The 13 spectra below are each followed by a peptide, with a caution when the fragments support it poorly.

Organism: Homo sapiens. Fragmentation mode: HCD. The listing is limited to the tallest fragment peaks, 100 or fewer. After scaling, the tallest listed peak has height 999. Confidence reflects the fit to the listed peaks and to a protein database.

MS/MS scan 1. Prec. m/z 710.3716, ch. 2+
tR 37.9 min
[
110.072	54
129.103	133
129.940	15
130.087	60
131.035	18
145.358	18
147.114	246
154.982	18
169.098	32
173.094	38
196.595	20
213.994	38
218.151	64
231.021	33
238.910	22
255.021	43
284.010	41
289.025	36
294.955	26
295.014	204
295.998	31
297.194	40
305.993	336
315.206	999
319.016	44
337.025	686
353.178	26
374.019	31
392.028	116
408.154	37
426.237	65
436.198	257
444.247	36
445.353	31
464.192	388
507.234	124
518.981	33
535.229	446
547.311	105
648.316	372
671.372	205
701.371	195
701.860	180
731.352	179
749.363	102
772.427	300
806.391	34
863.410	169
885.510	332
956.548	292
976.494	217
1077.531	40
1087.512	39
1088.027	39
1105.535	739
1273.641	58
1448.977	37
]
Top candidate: [Gln->pyro-Glu]-QTNHALTGGLEPAK
ID confidence: 99%
Runners-up: nothing close
Assignments: imm. H (110.072) | y1-H2O (129.103) | y1-NH3 (130.087) | y1 (147.114) | internal PA (169.098) | y2 (218.151) | y3-H2O (297.194) | y3 (315.206) | y4-H2O (426.237) | a4 (436.198) | y4 (444.247) | b4 (464.192) | a5 (507.234) | b5 (535.229) | y11^2 (547.311) | b6 (648.316) | y7 (671.372) | parent-H2O^2 (701.371) | parent-NH3^2 (701.860) | b7-H2O (731.352) | b7 (749.363) | y8 (772.427) | b8 (806.391) | b9 (863.410) | y9 (885.510) | y10 (956.548) | b10 (976.494) | b11 (1105.535) | b13 (1273.641)

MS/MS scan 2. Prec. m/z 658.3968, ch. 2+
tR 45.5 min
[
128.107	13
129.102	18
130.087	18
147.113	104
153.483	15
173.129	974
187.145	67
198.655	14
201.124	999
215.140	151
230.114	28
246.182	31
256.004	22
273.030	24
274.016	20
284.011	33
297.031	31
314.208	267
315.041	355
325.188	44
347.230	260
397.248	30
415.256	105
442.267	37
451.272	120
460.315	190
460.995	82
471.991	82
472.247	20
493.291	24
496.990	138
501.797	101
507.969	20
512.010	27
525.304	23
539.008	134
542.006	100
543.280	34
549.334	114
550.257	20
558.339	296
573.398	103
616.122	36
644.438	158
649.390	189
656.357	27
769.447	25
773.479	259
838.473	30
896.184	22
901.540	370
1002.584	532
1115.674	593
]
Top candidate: TVLTQEAIITVK
ID confidence: 99%
Runners-up: nothing close
Assignments: y1-H2O (129.102) | y1-NH3 (130.087) | y1 (147.113) | a2 (173.129) | internal LT-CO (187.145) | b2 (201.124) | internal LT (215.140) | internal TQ (230.114) | y2 (246.182) | b3 (314.208) | y3 (347.230) | b4-H2O (397.248) | b4 (415.256) | y8-H2O^2 (442.267) | y8^2 (451.272) | y4 (460.315) | y9^2 (501.797) | b5-H2O (525.304) | y10-H2O^2 (549.334) | y10^2 (558.339) | y5 (573.398) | y6 (644.438) | parent-H2O^2 (649.390) | y7 (773.479) | b8-H2O (838.473) | y8 (901.540) | y9 (1002.584) | y10 (1115.674)

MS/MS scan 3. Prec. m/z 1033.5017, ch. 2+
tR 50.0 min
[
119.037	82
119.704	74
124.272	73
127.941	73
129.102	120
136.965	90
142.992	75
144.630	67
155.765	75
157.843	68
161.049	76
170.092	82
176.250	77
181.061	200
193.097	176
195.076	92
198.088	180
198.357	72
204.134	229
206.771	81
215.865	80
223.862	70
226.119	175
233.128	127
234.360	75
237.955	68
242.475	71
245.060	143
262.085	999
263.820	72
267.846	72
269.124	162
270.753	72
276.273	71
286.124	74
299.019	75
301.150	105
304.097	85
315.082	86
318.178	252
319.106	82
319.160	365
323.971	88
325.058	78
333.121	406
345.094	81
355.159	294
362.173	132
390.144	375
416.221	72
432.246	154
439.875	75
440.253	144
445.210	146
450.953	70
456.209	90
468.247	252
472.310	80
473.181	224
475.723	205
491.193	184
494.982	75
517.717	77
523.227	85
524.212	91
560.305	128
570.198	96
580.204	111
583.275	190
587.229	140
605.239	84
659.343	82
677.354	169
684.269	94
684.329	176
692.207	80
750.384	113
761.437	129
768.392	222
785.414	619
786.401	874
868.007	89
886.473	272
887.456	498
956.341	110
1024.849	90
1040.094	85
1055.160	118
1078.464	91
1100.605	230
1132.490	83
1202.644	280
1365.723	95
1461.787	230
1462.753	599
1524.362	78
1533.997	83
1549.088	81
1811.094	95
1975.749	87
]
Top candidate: NM[Oxidation]AGTNPYTTITPQEINGK
ID confidence: 99%
Runners-up: nothing close
Assignments: y1-H2O (129.102) | b2-CH4SO (198.088) | y2 (204.134) | b2-NH3 (245.060) | b2 (262.085) | b3-CH4SO (269.124) | y3-NH3 (301.150) | y3 (318.178) | b3 (333.121) | internal PQE (355.159) | internal PYT (362.173) | b4 (390.144) | internal ITPQ (440.253) | internal TPQE (456.209) | internal PQEI (468.247) | b5-H2O (473.181) | b5 (491.193) | y5 (560.305) | b6-H2O (587.229) | b6 (605.239) | internal PYTTIT (677.354) | b7-H2O (684.269) | y7-NH3 (768.392) | y7 (785.414) | y8 (886.473) | y10 (1100.605)

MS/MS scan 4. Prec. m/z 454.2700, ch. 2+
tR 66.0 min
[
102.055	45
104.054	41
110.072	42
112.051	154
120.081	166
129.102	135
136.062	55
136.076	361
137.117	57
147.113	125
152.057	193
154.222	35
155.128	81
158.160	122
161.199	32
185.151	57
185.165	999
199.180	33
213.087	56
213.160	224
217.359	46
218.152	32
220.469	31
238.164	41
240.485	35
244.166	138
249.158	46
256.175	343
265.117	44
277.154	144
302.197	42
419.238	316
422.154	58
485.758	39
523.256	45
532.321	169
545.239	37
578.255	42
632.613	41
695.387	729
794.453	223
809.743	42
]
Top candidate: IVYLSNAK
ID confidence: 95%
Runners-up: nothing close
Assignments: y1-H2O (129.102) | imm. Y (136.076) | y1 (147.113) | a2 (185.165) | b2 (213.160) | y2 (218.152) | y7 (794.453)

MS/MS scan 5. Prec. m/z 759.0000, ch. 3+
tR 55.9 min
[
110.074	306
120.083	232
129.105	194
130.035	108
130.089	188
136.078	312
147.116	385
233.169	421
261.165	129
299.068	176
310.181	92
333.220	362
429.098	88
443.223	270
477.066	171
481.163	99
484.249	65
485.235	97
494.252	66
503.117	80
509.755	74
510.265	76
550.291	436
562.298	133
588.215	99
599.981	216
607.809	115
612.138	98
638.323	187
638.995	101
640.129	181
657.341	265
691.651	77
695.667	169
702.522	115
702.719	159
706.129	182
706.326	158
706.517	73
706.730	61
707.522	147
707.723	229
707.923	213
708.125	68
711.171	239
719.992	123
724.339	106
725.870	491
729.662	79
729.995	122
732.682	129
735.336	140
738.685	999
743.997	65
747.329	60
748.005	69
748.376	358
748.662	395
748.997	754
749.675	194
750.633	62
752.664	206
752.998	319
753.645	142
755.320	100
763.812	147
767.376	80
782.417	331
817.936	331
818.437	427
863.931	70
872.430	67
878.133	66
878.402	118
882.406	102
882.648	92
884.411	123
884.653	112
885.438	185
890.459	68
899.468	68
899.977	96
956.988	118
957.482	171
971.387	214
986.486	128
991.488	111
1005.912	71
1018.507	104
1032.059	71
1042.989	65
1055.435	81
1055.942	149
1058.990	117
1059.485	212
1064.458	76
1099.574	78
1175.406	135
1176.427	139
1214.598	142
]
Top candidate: [Acetyl]-C[Carbamidomethyl]C[Carbamidomethyl]DYALHVDITHWNDSVK
ID confidence: 90%
Runners-up: nothing close
Assignments: imm. H (110.074) | y1-H2O (129.105) | y1-NH3 (130.089) | imm. Y (136.078) | y1 (147.116) | y3 (333.220) | y7^2 (443.223) | y8-NH3^2 (485.235) | y9^2 (550.291) | y5 (562.298) | y15^3 (599.981) | y10^2 (607.809) | y16^3 (638.323) | y11^2 (657.341) | y12^2 (725.870) | y6 (748.376) | y13^2 (782.417) | y14^2 (817.936) | y14^2 M+1 (818.437) | y7 (885.438) | y15-H2O^2 (890.459) | y15^2 (899.468) | y15^2 M+1 (899.977) | y16^2 (956.988) | y16^2 M+1 (957.482) | y8 (986.486) | y9 (1099.574) | y10 (1214.598)

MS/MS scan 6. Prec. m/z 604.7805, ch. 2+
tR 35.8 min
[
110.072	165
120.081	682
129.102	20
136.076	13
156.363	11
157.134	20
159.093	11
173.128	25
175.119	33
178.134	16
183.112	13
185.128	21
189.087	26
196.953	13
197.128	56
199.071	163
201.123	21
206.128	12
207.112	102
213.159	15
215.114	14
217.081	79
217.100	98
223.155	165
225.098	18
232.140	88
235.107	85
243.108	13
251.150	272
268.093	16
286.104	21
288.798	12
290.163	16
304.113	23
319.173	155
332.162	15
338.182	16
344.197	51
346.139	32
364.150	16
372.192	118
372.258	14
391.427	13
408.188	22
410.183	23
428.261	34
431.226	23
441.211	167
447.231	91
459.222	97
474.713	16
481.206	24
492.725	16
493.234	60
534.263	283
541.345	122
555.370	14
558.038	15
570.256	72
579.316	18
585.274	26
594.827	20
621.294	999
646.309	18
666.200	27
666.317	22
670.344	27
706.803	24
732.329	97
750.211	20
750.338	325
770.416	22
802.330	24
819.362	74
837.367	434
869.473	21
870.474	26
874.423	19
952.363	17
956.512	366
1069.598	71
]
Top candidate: [Gln->pyro-Glu]-QLFSESSQSGR
ID confidence: 99%
Runners-up: nothing close
Assignments: imm. F (120.081) | y1 (175.119) | internal SE-CO (189.087) | a2 (197.128) | internal SE-H2O (199.071) | b2-H2O (207.112) | y2-NH3 (215.114) | internal SE (217.081) | y2 (232.140) | internal FS (235.107) | internal SES-H2O (286.104) | internal SES (304.113) | y3 (319.173) | a3 (344.197) | internal FSE-H2O (346.139) | internal FSE (364.150) | b3 (372.192) | y8-H2O^2 (410.183) | a4 (431.226) | b4-H2O (441.211) | y4 (447.231) | b4 (459.222) | y9^2 (492.725) | y5 (534.263) | b5-H2O (570.256) | y6 (621.294) | y7-H2O (732.329) | y7 (750.338) | y8-H2O (819.362) | y8 (837.367)

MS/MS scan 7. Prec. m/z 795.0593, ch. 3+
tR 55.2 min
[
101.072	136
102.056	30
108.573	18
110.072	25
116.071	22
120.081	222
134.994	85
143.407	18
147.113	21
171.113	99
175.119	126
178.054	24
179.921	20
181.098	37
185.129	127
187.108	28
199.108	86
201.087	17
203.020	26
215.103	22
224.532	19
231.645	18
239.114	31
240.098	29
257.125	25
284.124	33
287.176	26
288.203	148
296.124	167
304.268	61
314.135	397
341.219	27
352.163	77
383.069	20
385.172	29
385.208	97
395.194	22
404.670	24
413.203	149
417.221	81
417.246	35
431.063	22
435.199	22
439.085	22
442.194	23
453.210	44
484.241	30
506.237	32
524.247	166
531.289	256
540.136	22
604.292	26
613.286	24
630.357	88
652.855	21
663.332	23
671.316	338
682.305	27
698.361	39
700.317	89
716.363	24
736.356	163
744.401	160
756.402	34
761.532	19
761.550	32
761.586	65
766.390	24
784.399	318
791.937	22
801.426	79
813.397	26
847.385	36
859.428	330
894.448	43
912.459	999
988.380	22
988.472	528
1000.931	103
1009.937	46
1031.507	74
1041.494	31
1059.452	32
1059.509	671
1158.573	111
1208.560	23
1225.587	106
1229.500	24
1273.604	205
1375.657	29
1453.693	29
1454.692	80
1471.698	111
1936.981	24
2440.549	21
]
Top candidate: DVHTAFLQPTDVAEDNVNELR
ID confidence: 99%
Runners-up: nothing close
Assignments: imm. Q (101.072) | imm. E (102.056) | imm. H (110.072) | imm. F (120.081) | internal VA (171.113) | y1 (175.119) | internal PT-H2O (181.098) | a2 (187.108) | internal PT (199.108) | internal AE (201.087) | b2 (215.103) | internal HT (239.114) | y2 (288.203) | internal PTD-H2O (296.124) | internal PTD (314.135) | b3 (352.163) | internal PTDV (413.203) | y3 (417.246) | b4-H2O (435.199) | internal QPTD (442.194) | b4 (453.210) | internal PTDVA (484.241) | b5-H2O (506.237) | b5 (524.247) | y4 (531.289) | b11-H2O^2 (604.292) | internal PTDVAE (613.286) | y5 (630.357) | b6 (671.316) | y13^2 (736.356) | y6 (744.401) | a7 (756.402) | b7-H2O (766.390) | b7 (784.399) | y7 (859.428) | b8-H2O (894.448) | b8 (912.459) | y8 (988.472) | y9-H2O (1041.494) | y9 (1059.509) | y10 (1158.573) | b11-NH3 (1208.560) | b11 (1225.587) | y11 (1273.604) | y13-H2O (1453.693) | y13 (1471.698)

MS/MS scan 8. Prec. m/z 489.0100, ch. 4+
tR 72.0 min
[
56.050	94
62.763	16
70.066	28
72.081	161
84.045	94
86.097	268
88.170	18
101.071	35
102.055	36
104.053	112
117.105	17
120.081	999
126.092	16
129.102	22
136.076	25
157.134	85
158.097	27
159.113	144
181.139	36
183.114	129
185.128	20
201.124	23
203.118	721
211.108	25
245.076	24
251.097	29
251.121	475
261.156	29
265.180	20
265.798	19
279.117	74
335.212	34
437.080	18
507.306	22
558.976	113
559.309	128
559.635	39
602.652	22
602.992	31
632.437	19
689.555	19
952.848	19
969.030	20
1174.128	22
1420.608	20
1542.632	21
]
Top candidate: MMKKRNKKILDNWM[Oxidation]T
ID confidence: 30%
Runners-up: M[Oxidation]MKKRNKKILDNWMT - 20%; MM[Oxidation]KKRNKKILDNWMT - 15%; anything else - 35%
The site of the modification is ambiguous.
Assignments (first sequence): imm. L/I (86.097) | y1-H2O (102.055) | imm. M (104.053) | b2-H2O (245.076)

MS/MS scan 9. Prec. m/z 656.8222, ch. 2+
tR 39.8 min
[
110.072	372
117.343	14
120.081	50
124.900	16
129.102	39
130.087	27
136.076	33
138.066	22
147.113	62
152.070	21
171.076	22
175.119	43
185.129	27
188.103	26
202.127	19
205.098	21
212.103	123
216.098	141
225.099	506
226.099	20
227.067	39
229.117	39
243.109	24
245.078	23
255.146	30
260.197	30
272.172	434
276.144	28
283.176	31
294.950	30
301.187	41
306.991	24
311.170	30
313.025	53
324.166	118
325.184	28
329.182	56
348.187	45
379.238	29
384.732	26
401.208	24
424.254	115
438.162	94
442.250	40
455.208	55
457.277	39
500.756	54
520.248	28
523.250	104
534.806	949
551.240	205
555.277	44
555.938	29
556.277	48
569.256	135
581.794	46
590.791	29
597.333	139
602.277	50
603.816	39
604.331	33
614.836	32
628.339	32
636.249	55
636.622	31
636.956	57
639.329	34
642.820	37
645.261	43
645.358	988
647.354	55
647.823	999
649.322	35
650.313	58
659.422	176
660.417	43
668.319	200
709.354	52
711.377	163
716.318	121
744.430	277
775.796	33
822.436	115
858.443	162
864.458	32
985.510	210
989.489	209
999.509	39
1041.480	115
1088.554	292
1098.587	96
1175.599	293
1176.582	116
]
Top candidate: HSVMFNPVEPR
ID confidence: 90%
Runners-up: nothing close
Assignments: imm. H (110.072) | imm. F (120.081) | y1 (175.119) | internal NP (212.103) | b2 (225.099) | internal VE (229.117) | y2-NH3 (255.146) | y2 (272.172) | internal NPV (311.170) | b3 (324.166) | y3 (401.208) | b4 (455.208) | y5 (597.333) | b5 (602.277) | parent-H2O^2 (647.823) | y6 (711.377) | b6 (716.318) | y7 (858.443) | y8 (989.489) | b9 (1041.480) | y9 (1088.554) | y10 (1175.599)

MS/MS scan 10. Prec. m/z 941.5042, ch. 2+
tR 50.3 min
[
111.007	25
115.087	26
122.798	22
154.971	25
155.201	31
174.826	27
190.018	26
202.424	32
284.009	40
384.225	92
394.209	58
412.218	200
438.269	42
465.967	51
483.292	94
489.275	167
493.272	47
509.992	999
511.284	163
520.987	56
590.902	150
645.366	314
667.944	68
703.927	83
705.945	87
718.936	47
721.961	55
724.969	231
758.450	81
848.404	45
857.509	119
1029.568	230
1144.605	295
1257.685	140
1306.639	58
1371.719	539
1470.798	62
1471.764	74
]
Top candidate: SGGPLVNLDGDVIGVNSLR
ID confidence: 99%
Runners-up: nothing close
Assignments: a5 (384.225) | b5-H2O (394.209) | b5 (412.218) | a6 (483.292) | y4 (489.275) | b6-H2O (493.272) | b6 (511.284) | y6 (645.366) | y7 (758.450) | y8 (857.509) | y10 (1029.568) | y11 (1144.605) | y12 (1257.685) | y13 (1371.719) | y14 (1470.798)

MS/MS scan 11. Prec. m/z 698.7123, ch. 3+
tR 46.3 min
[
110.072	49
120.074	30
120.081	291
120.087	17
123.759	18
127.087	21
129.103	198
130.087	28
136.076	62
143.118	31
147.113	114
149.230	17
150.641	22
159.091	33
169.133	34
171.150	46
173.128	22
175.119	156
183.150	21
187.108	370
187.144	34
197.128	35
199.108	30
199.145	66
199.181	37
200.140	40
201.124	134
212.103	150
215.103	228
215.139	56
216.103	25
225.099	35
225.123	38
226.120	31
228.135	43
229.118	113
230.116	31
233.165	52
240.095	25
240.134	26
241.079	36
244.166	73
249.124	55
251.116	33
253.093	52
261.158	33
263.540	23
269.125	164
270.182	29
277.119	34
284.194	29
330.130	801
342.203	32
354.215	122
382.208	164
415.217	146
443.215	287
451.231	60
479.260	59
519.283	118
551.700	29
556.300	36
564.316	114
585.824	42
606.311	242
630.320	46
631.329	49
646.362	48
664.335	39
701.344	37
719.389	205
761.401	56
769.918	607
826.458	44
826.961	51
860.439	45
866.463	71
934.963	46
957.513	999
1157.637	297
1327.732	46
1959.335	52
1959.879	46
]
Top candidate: DVDLIPNGISIPVDQTNKR
ID confidence: 99%
Runners-up: nothing close
Assignments: internal PV-CO (169.133) | internal IS-CO (173.128) | y1 (175.119) | a2 (187.108) | internal PV (197.128) | internal IS (201.124) | internal PN (212.103) | b2 (215.103) | internal DL (229.118) | internal QT (230.116) | internal PNG (269.125) | b3 (330.130) | internal DLI (342.203) | internal IPNG (382.208) | a4 (415.217) | b4 (443.215) | y8^2 (479.260) | b5 (556.300) | y5 (646.362) | y14^2 (769.918) | y15^2 (826.458) | y15^2 M+1 (826.961) | y8 (957.513) | y10 (1157.637) | y12 (1327.732)

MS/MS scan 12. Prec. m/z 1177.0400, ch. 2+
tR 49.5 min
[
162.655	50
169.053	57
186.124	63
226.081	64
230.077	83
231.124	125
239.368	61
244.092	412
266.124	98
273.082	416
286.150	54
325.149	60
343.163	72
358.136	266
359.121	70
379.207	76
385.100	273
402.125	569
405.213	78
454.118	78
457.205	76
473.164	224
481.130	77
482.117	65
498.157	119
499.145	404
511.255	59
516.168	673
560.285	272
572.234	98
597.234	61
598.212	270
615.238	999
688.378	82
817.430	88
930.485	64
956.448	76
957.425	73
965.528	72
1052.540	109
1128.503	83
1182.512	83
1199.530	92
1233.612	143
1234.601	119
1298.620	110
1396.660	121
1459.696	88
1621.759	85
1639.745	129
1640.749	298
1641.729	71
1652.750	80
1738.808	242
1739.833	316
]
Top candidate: [Carbamyl]-DNENVVNEYSSELEKHQLY
ID confidence: 90%
Runners-up: nothing close
Assignments: internal NE-H2O (226.081) | internal NE (244.092) | internal HQ (266.124) | b2 (273.082) | internal ENV-H2O (325.149) | internal ENV (343.163) | internal NEN (358.136) | internal HQL (379.207) | b3-NH3 (385.100) | b3 (402.125) | y3-H2O (405.213) | internal NENV (457.205) | b4-H2O (498.157) | b4-NH3 (499.145) | b4 (516.168) | y4 (560.285) | b5-H2O (597.234) | b5-NH3 (598.212) | b5 (615.238) | y5 (688.378) | y6 (817.430) | b16-NH3^2 (957.425) | y10 (1233.612) | y11 (1396.660) | y13-H2O (1621.759) | y13 (1639.745) | y14 (1738.808)

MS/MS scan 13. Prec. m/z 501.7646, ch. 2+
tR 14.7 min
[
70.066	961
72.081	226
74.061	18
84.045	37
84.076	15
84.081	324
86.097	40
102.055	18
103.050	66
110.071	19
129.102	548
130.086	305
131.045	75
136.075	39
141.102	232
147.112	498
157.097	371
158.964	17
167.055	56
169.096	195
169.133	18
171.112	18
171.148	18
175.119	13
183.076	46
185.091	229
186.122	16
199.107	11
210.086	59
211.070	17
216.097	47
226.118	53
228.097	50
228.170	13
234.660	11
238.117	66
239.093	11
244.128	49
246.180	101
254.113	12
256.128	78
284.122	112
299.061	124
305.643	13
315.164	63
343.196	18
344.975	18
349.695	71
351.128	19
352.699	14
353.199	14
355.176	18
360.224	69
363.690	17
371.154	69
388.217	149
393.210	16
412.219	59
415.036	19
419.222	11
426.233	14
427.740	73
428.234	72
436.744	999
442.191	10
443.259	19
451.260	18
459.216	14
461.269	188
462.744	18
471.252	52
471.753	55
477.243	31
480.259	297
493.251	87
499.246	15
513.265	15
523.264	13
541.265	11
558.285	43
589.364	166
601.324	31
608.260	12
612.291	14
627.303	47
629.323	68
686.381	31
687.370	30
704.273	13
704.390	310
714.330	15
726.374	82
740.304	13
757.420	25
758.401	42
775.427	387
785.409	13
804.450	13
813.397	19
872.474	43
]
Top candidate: [Carbamyl]-SPADKTNVK
ID confidence: 99%
Runners-up: nothing close
Assignments: imm. P (70.066) | imm. V (72.081) | imm. T (74.061) | imm. K-NH3 (84.081) | a1 (103.050) | y1-H2O (129.102) | y1-NH3 (130.086) | b1 (131.045) | internal PA-CO (141.102) | y1 (147.112) | internal PA (169.096) | b2-H2O (210.086) | internal TN (216.097) | b2 (228.097) | y2-H2O (228.170) | internal DK (244.128) | y2 (246.180) | internal PAD (284.122) | internal ADK (315.164) | y3-NH3 (343.196) | y6^2 (352.699) | y3 (360.224) | y7^2 (388.217) | internal PADK (412.219) | y8-H2O^2 (427.740) | y8-NH3^2 (428.234) | y8^2 (436.744) | y4-H2O (443.259) | internal DKTN (459.216) | y4 (461.269) | parent-NH3^2 (493.251) | internal PADKT (513.265) | y5 (589.364) | internal PADKTN (627.303) | y6-H2O (686.381) | y6-NH3 (687.370) | y6 (704.390) | y7-H2O (757.420) | y7-NH3 (758.401) | y7 (775.427) | y8 (872.474)